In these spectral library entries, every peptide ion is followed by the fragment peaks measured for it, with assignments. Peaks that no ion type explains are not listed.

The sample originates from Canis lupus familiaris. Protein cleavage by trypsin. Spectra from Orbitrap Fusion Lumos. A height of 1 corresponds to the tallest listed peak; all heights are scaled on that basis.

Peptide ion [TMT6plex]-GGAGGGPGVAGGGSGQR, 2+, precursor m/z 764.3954
* 175.119 -> 0.31 [y1+]
* 186.086 -> 0.08 [GQ internal]
* 230.170 -> 1.00 [intact tag]
* 259.196 -> 0.10 [a1+]
* 286.151 -> 0.13 [y2-NH3+]
* 287.191 -> 0.19 [b1+]
* 316.219 -> 0.14 [a2+]
* 325.186 -> 0.09 [PGVA internal]
* 342.187 -> 0.10 [y3-H2O+]
* 344.213 -> 0.22 [b2+]
* 387.255 -> 0.27 [a3+]
* 415.250 -> 0.27 [b3+]
* 430.206 -> 0.11 [y4-NH3+]
* 472.271 -> 0.28 [b4+]
* 504.252 -> 0.13 [y5+]
* 529.292 -> 0.47 [b5+]
* 586.315 -> 0.63 [b6+]
* 601.271 -> 0.17 [y7-NH3+]
* 618.297 -> 0.19 [y7+]
* 672.306 -> 0.13 [y8-NH3+]
* 689.332 -> 0.43 [y8+]
* 740.388 -> 0.63 [b8+]
* 755.391 -> 0.53 [precursor-H2O++]
* 811.462 -> 0.67 [a9+]
* 839.457 -> 0.69 [b9+]
* 845.422 -> 0.16 [y10+]
* 910.494 -> 0.34 [b10+]
* 925.451 -> 0.11 [y11-NH3+]
* 942.475 -> 0.35 [y11+]
* 967.521 -> 0.23 [b11+]
* 999.493 -> 0.16 [y12+]
* 1024.533 -> 0.13 [b12+]
* 1056.524 -> 0.21 [y13+]
* 1081.559 -> 0.16 [b13+]
* 1113.539 -> 0.43 [y14+]
* 1184.568 -> 0.15 [y15+]
* 1353.665 -> 0.13 [b16+]
Conf.: 99%

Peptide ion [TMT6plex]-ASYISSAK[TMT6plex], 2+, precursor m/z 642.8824
* 136.075 -> 0.05 [Y immonium]
* 230.170 -> 1.00 [intact tag]
* 273.212 -> 0.20 [a1+]
* 301.207 -> 0.26 [b1+]
* 359.249 -> 0.07 [y1-NH3+]
* 376.275 -> 0.44 [y1+]
* 388.239 -> 0.31 [b2+]
* 447.312 -> 0.11 [y2+]
* 523.308 -> 0.13 [a3+]
* 533.295 -> 0.06 [b3-H2O+]
* 534.346 -> 0.18 [y3+]
* 551.303 -> 0.39 [b3+]
* 621.377 -> 0.41 [y4+]
* 636.393 -> 0.09 [a4+]
* 664.386 -> 0.27 [b4+]
* 734.462 -> 0.16 [y5+]
* 751.422 -> 0.16 [b5+]
* 820.446 -> 0.08 [b6-H2O+]
* 838.452 -> 0.12 [b6+]
* 897.526 -> 0.11 [y6+]
* 909.492 -> 0.07 [b7+]
* 984.556 -> 0.19 [y7+]
Conf.: 99%